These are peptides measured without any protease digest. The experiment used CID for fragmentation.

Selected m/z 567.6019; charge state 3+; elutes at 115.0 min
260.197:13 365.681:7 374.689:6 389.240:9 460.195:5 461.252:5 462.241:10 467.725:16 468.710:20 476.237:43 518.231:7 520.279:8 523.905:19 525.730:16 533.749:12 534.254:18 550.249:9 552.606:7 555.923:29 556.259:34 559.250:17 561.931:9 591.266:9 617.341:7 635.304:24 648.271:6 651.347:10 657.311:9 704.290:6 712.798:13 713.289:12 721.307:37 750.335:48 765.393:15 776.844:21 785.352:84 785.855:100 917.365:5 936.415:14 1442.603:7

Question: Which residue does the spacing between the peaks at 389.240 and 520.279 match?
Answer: Here the gap is 131.039, a match for methionine (M) with its residue mass of 131.040.

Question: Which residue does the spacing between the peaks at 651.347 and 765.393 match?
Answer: The distance between the peaks is 114.046, which fits the residue mass of asparagine (N), 114.043.

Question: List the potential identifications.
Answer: EHGIITNWDDMEKI (confidence 0.99)

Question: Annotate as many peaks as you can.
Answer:
| m/z | ion |
|---|---|
| 260.197 | y2+ |
| 389.240 | y3+ |
| 520.279 | y4+ |
| 635.304 | y5+ |
| 750.335 | y6+ |
| 936.415 | y7+ |
| 468.710 | y7++ |
| 525.730 | y8++ |
| 651.347 | b6+ |
| 765.393 | b7+ |
| 476.237 | b8++ |
| 533.749 | b9++ |
| 591.266 | b10++ |
| 721.307 | b12++ |
| 785.352 | b13++ |
| 460.195 | y7-NH3++ |
| 374.689 | b7-NH3++ |
| 467.725 | b8-NH3++ |
| 648.271 | b11-NH3++ |
| 712.798 | b12-NH3++ |
| 776.844 | b13-NH3++ |
| 561.931 | parent-NH3+++ |
| 785.855 | b13++ 13C |

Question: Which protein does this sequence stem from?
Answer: Putative beta-actin-like protein 3 (POTEKP, Q9BYX7), residues 72 to 85 (not unique: other genes encoding it, 8).

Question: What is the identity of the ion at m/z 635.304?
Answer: The peak at m/z 635.304 belongs to y5+, i.e. the last 5 residues (DMEKI), charge 1+.

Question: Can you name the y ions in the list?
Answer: y2, y3, y4, y5, y6, y7 and y8.